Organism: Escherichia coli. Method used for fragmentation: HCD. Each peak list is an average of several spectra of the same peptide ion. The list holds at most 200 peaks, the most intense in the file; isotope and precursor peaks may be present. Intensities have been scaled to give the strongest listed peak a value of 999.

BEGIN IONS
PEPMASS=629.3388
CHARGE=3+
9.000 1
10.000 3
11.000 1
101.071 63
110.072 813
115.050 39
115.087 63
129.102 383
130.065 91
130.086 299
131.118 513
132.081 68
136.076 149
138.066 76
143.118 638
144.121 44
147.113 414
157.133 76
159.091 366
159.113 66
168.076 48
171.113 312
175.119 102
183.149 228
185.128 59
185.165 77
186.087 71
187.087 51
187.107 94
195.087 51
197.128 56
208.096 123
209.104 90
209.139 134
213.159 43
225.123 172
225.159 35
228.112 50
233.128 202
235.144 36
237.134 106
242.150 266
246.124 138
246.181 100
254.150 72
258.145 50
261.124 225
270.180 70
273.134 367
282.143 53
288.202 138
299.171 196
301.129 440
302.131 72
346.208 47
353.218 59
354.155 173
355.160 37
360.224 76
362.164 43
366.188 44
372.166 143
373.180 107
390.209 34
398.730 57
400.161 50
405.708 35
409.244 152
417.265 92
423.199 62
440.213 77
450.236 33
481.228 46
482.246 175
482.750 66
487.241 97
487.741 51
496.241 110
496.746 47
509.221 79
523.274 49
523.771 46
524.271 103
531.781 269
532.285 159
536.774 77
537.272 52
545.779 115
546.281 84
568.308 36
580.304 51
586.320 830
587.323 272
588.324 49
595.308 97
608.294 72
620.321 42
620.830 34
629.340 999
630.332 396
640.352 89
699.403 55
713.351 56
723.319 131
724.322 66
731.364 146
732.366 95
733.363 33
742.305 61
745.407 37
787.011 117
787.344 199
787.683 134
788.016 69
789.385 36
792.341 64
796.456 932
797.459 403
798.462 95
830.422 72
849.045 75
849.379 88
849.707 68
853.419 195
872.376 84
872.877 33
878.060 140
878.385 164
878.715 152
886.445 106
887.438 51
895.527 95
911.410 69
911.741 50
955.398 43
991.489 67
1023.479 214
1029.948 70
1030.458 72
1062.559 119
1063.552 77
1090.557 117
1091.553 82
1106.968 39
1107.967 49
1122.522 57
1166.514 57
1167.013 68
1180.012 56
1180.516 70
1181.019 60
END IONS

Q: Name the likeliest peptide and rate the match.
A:
- RTDKETPYVPIPEGGVK - firm

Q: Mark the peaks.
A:
- 629.34: prec^3
- 796.46: y8
- 586.32: y6
- 147.11: y1
- 797.46: y8 isotope
- 129.10: y1-H2O
- 130.09: y1-NH3
- 587.32: y6 isotope
- 136.08: Imm-Y
- 731.36: b6
- 1062.56: a9
- 1090.56: b9
- 545.78: b9^2
- 496.24: b8^2
- 373.18: b3
- 246.18: y2
- 487.24: b8-H2O^2
- 732.37: b6 isotope
- 895.53: y9
- 798.46: y8 2nd isotope
- 546.28: b9^2 isotope
- 1091.55: b9 isotope
- 1063.55: a9 isotope
- 536.77: b9-H2O^2
- 440.21: PEGGV internal
- 360.22: y4
- 991.49: b8
- 398.73: y8^2
- 713.35: b6-H2O
- 699.40: y7
- 537.27: b9-H2O^2 isotope
- 487.74: b8-H2O^2 isotope
- 588.32: y6 2nd isotope
- 496.75: b8^2 isotope
- 366.19: b6^2
- 568.31: y6-H2O
- 405.71: b7-H2O^2
- 733.36: b6 2nd isotope

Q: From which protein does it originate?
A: Pyruvate/proton symporter BtsT (btsT, P39396), residues 695 to 711.

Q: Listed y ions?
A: y1, y2, y4, y6, y7, y8 and y9.

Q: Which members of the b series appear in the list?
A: b3, b6, b8 and b9.

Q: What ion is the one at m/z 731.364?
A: That peak, m/z 731.364, is b6: the first 6 residues (RTDKET), charge 1+.